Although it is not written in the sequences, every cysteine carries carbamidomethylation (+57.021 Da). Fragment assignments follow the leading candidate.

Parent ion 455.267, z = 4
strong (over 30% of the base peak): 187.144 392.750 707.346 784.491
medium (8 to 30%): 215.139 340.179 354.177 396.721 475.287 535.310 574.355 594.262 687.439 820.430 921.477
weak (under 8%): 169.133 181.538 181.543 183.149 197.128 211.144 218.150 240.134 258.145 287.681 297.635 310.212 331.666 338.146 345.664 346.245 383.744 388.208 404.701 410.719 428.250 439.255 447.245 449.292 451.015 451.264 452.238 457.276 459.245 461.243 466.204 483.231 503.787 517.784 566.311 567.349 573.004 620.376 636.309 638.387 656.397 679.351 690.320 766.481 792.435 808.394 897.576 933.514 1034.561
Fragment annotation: 218.150 y2; 346.245 y3; 475.287 y4; 574.355 y5; 287.681 y5^2; 687.439 y6; 784.491 y7; 392.750 y7^2; 897.576 y8; 449.292 y8^2; 535.310 y14^3; 573.004 y15^3; 215.139 b2; 808.394 b7; 404.701 b7^2; 921.477 b8; 461.243 b8^2; 1034.561 b9; 517.784 b9^2; 566.311 b10^2; 457.276 y4-H2O; 766.481 y7-H2O; 383.744 y7-H2O^2; 197.128 b2-H2O; 331.666 b6-H2O^2; 452.238 b8-H2O^2; 792.435 b14-NH3^2; 187.144 a2; 451.015 precursor-NH3^4; 183.149 int. IP-CO; 211.144 int. IP; 240.134 int. EK-H2O; 258.145 int. EK; 310.212 int. PLV; 338.146 int. AEH; 428.250 int. VEKA; 439.255 int. PLVE; 466.204 int. AEHQ; 567.349 int. PLVEK; 638.387 int. PLVEKA; 451.264 precursor-NH3^4+i
Candidates, best first:
1. TLAEHQQLIPLVEKAK (99%)
Formula: C82H140N22O24; Intensity explained: 70%; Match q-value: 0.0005; Order not fixed by the main ion series: A3-Q7, A15-K16

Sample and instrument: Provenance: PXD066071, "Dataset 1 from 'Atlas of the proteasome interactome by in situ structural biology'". The sample was taken from Homo sapiens. Cells crosslinked with SDA and UV, streptavidin pull-down, TEV elution, digestion; peptides fractionated by size exclusion (Superdex 30) then SCX; Orbitrap Eclipse, BoxCar acquisition, optional FAIMS. Conditions of this sample: treatment: in situ SDA crosslinking with UV; fraction: SEC fraction 7. For digestion, trypsin was used. Instrument: Orbitrap Eclipse.